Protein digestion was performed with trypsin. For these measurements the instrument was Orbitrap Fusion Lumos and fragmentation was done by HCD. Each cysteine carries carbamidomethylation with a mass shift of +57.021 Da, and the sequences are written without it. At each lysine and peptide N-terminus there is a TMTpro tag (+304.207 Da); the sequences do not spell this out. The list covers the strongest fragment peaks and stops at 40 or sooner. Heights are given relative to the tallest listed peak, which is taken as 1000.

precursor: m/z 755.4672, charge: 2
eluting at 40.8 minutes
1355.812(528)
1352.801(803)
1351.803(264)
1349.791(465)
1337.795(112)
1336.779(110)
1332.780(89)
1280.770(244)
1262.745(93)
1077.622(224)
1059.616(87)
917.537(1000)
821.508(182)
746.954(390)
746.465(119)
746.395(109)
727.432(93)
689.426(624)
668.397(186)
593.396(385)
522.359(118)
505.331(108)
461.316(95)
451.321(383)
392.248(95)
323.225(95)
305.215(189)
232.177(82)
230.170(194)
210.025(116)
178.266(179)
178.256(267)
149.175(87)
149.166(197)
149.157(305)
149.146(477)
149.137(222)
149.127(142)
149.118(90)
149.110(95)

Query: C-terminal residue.
K, lysine.

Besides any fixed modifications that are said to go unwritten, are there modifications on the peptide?
None to report.

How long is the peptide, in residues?
It contains 8 residues.

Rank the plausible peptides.
RLDLDAAK
Certainty: confident, 98%

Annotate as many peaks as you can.
- whole tag, 305.22
- y1, 451.32
- b1, 461.32
- y2-NH3, 505.33
- y2, 522.36
- y3, 593.40
- b3, 689.43
- prec-H2O++, 746.47
- prec-NH3++, 746.95
- y5, 821.51
- b5, 917.54
- b7, 1059.62

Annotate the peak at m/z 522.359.
It is y2 at m/z 522.359: the last 2 residues (AK), charge 1+.